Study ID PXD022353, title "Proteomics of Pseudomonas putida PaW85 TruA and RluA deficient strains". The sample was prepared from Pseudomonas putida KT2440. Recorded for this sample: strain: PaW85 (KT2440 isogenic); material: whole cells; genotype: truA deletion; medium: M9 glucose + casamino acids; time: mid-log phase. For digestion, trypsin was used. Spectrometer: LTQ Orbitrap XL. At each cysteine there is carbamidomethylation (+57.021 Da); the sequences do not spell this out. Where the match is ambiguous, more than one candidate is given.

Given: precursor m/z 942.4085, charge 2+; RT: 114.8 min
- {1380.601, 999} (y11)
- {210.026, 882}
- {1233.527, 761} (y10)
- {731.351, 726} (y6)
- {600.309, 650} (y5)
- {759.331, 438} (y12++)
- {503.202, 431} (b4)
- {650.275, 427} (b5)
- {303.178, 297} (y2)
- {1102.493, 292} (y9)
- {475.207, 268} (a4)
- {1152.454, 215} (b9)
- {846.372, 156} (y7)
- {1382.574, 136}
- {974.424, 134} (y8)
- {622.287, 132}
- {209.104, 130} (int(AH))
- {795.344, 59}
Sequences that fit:
- MYAHFMQQDMPAEQR selected as M+1 [90%]
Modifications: none
Calculated monoisotopic mass: 1881.7960 Da
Explained intensity: 83%
Backbone bonds with an ion: 9 of 14
Precursor neutral mass: 1882.802 Da (M+1 peak)